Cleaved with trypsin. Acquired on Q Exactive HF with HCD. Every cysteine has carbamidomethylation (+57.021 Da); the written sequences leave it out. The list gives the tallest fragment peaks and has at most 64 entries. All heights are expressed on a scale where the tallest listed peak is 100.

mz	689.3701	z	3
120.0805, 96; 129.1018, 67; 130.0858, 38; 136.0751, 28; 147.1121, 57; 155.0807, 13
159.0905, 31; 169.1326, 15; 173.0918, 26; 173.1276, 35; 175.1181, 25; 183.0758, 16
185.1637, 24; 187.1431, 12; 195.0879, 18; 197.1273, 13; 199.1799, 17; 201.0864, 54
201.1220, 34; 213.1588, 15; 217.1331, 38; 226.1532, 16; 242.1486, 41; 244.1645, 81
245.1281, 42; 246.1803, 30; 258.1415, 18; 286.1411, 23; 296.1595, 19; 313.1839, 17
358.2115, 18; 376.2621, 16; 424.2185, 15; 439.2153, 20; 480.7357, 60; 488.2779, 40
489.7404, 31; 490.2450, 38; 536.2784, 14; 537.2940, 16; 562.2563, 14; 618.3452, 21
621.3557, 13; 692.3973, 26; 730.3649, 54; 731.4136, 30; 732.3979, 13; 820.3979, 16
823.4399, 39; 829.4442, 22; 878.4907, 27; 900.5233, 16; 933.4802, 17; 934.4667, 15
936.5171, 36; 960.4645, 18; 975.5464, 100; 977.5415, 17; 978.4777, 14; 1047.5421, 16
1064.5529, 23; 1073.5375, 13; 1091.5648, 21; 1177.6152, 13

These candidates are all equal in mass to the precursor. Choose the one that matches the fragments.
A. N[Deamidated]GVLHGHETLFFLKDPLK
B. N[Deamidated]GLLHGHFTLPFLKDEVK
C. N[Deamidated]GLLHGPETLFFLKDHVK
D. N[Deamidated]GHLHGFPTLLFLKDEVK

N[Deamidated]GLLHGHFTLPFLKDEVK, option B. How many b and y ions match? 1 for A, 14 for B, 4 for C and 5 for D.

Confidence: secure
Identified fragments:
- y8, 975.55
- imm F, 120.08
- y1-H2O, 129.10
- b9-H2O 2+, 480.74
- y1, 147.11
- b7, 730.36
- internal PF, 245.13
- y8 2+, 488.28
- y4, 490.25
- internal PF-CO, 217.13
- y1-NH3, 130.09
- b9 2+, 489.74
- y2, 246.18
- y7, 878.49
- b3, 286.14
- b10, 1091.56
- y5, 618.35
- b8 2+, 439.22
- b9-H2O, 960.46
- a3, 258.14
- internal LPF, 358.21
- internal HG, 195.09
- b5, 536.28
- b9, 978.48
- b10-H2O, 1073.54